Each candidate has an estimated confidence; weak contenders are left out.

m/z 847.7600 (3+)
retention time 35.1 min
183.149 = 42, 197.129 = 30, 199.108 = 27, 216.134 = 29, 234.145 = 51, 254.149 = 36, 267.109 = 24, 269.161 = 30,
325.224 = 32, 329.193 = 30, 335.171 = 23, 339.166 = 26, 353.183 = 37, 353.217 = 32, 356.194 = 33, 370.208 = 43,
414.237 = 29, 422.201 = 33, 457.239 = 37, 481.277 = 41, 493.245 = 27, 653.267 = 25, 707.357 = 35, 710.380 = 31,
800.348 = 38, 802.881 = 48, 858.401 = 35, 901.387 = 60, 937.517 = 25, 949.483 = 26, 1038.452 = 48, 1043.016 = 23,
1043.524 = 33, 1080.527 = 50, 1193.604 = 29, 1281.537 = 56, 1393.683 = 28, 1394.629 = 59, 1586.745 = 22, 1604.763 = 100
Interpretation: (carb)-TPKSPVGVQPILNEHTFC(cam)AGMSK (very high, 99%)
Modifications: carbamylation on the N-terminus and carbamidomethylation on C18; Formula: C110H177N31O34S2; Calculated mass: 2540.2516 Da; Bonds covered: 13 of 22; Neutral mass: 2540.258 Da; Order not shown by the fragments: T1-K3, P5-G7, V8-Q9, P10-I11, N13-E14, G20-M21, S22-K23
Peak identities:
mz,ion
197.129,PV internal
216.134,y2-H2O
234.145,y2
254.149,PVG internal
267.109,EH internal
353.183,b3-NH3
353.217,PVGV internal
370.208,b3
422.201,y4
457.239,b4
481.277,PVGVQ internal
493.245,y5
653.267,y6
710.380,b7
800.348,y7
802.881,y14++
858.401,y15-NH3++
901.387,y8
937.517,b9
1038.452,y9
1043.016,y19++
1043.524,y19++ isotope
1080.527,b20-NH3++
1281.537,y11
1394.629,y12
1586.745,y14-H2O
1604.763,y14

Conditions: Sampled organism(s): Homo sapiens. The sample: material: lung tissue; clinical group: lung squamous cell carcinoma tumor; method: label-free LC-MS/MS, Q Exactive, basic reversed-phase fractionation; fraction: bRPLC fraction 03. The protease used was trypsin. Fragmented using HCD.